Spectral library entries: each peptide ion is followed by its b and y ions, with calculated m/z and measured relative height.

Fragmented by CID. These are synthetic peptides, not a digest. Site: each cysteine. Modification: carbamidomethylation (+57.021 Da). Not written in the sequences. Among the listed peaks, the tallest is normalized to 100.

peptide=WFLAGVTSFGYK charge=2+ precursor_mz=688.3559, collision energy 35
BEGIN PEAKS
mz 310.176 abund 2 y2
mz 334.155 abund 48 b2
mz 367.198 abund 7 y3
mz 447.239 abund 33 b3
mz 514.266 abund 7 y4
mz 518.276 abund 23 b4
mz 521.782 abund 4 y10^2+
mz 575.298 abund 8 b5
mz 601.298 abund 17 y5
mz 674.366 abund 25 b6
mz 702.346 abund 40 y6
mz 775.414 abund 6 b7
mz 801.414 abund 18 y7
mz 858.436 abund 92 y8
mz 862.446 abund 2 b8
mz 929.473 abund 77 y9
mz 1009.514 abund 3 b9
mz 1042.557 abund 100 y10
mz 1066.536 abund 1 b10
mz 1189.625 abund 5 y11
mz 1229.599 abund 3 b11
END PEAKS

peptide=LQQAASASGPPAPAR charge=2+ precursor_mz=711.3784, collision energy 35
BEGIN PEAKS
mz 242.150 abund 8 b2
mz 246.156 abund 12 y2
mz 343.209 abund 44 y3
mz 370.208 abund 12 b3
mz 376.706 abund 8 y8^2+
mz 412.225 abund 8 y9^2+
mz 414.246 abund 64 y4
mz 441.246 abund 8 b4
mz 455.741 abund 8 y10^2+
mz 491.259 abund 8 y11^2+
mz 511.299 abund 16 y5
mz 512.283 abund 36 b5
mz 526.778 abund 20 y12^2+
mz 590.807 abund 28 y13^2+
mz 599.315 abund 20 b6
mz 608.352 abund 96 y6
mz 654.836 abund 72 y14^2+
mz 665.373 abund 100 y7
mz 670.352 abund 72 b7
mz 752.405 abund 72 y8
mz 757.384 abund 32 b8
mz 814.405 abund 48 b9
mz 823.442 abund 36 y9
mz 910.474 abund 72 y10
mz 911.458 abund 28 b10
mz 981.511 abund 32 y11
mz 1008.511 abund 72 b11
mz 1052.548 abund 28 y12
mz 1079.548 abund 52 b12
mz 1176.601 abund 44 b13
mz 1180.607 abund 40 y13
mz 1247.638 abund 16 b14
END PEAKS

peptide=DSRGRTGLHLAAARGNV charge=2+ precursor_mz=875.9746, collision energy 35
BEGIN PEAKS
mz 416.189 abund 1 b4
mz 572.290 abund 4 b5
mz 590.333 abund 3 y12^2+
mz 696.895 abund 6 y14^2+
mz 730.359 abund 2 b7
mz 731.903 abund 3 b14^2+
mz 760.414 abund 10 b15^2+
mz 771.447 abund 2 y8
mz 774.945 abund 4 y15^2+
mz 817.435 abund 28 b16^2+
mz 818.461 abund 100 y16^2+
mz 843.443 abund 6 b8
mz 1078.612 abund 2 y11
mz 1179.659 abund 3 y12
mz 1392.782 abund 1 y14
END PEAKS

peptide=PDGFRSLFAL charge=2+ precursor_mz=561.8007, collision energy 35
BEGIN PEAKS
mz 203.139 abund 7 y2
mz 213.087 abund 5 b2
mz 270.108 abund 2 b3
mz 330.659 abund 3 b6^2+
mz 350.207 abund 4 y3
mz 387.201 abund 16 b7^2+
mz 417.177 abund 1 b4
mz 460.735 abund 47 b8^2+
mz 496.253 abund 100 b9^2+
mz 550.324 abund 2 y5
mz 573.278 abund 6 b5
mz 660.310 abund 2 b6
mz 706.425 abund 3 y6
mz 773.394 abund 20 b7
mz 853.493 abund 3 y7
mz 910.515 abund 8 y8
mz 920.462 abund 22 b8
mz 991.500 abund 11 b9
mz 1025.542 abund 14 y9
END PEAKS